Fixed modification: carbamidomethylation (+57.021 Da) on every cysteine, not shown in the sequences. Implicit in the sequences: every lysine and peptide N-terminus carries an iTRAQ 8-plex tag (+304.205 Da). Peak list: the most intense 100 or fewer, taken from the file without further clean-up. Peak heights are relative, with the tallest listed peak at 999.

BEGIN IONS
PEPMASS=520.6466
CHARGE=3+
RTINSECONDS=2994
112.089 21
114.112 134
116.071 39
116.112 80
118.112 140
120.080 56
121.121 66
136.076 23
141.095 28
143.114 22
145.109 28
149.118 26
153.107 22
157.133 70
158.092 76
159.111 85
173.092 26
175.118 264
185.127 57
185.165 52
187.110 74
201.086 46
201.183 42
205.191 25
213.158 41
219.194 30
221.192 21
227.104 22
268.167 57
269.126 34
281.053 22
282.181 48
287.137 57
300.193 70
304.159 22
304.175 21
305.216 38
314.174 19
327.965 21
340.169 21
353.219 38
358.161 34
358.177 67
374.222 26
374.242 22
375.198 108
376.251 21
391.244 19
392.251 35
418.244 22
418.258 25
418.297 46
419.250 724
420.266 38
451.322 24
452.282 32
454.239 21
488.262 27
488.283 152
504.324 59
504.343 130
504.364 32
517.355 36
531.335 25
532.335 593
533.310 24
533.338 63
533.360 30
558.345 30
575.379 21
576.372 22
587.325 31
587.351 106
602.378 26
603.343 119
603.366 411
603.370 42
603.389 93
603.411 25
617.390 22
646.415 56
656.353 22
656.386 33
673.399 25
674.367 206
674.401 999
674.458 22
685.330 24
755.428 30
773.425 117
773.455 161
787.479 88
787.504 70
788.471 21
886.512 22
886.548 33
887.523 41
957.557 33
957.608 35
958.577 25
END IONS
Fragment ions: 175.118 (y(1) +R), 304.159 (y(2) +E), 375.198 (y(3) +A), 488.283 (y(4) +I), 587.351 (y(5) +V), 674.367 (y(6) +S), 773.455 (y(7) +V), 886.548 (y(8) +I), 957.557 (y(9) +A), 419.250 (b(1) +N), 532.335 (b(2) +L), 603.370 (b(3) +A), 674.401 (b(4) +A), 787.504 (b(5) +I), 158.092 (y(1)-NH3), 287.137 (y(2)-NH3), 358.177 (y(3)-NH3), 656.386 (y(6)-H2O), 755.428 (y(7)-H2O), 504.343 (a(2)), 575.379 (a(3)), 646.415 (a(4)), 157.133 (internal LA-CO), 173.092 (internal AE-CO), 185.127 (internal LA), 185.165 (internal IV-CO), 201.086 (internal AE), 213.158 (internal IV), 114.112 (tag reporter), 116.112 (tag reporter), 118.112 (tag reporter), 121.121 (tag reporter), 533.338 (b(2) isotope)
Best candidate: NLAAIVSVIAER [very strong, 99%]
Calculated monoisotopic mass: 1558.9349 Da
Mass error: -10.9 ppm
Matched intensity: 63%
Bonds covered: 11 of 11
Protein match: Arachidonate 5-lipoxygenase (ALOX5, A0ABI7WUX5)
Order not shown by the fragments: none

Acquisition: Organism: Felis catus. Recorded for this sample: time: 7 days post-infection. Proteolytic enzyme: trypsin. Source instrument: TripleTOF 5600.